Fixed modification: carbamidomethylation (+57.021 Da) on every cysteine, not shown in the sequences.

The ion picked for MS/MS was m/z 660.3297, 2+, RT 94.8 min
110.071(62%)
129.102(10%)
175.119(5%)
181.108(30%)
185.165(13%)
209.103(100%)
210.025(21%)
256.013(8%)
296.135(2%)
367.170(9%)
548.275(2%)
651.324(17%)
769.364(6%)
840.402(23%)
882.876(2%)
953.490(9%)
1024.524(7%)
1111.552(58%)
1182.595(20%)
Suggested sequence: HASAIAAGM[Oxidation]AFTR, fair, 70%; or HASAIASGMAFTR, speculative, 20%
Neutral mass: 1318.645 Da
Fragment ions under the best match: 175.119 is y1, 769.364 is y7, 840.402 is y8, 953.490 is y9, 1024.524 is y10, 1111.552 is y11, 1182.595 is y12, 209.103 is b2, 296.135 is b3, 367.170 is b4, 181.108 is a2, 651.324 is p-H2O 2+, 110.071 is imm H

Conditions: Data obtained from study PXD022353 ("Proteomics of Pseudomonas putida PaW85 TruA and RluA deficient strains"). Species sampled: Pseudomonas putida KT2440. Conditions of this sample: strain: PaW85 (KT2440 isogenic); material: whole cells; genotype: wild type; medium: M9 glucose + casamino acids; time: mid-log phase. For digestion, trypsin was used. Tandem mass spectra were obtained on LTQ Orbitrap XL.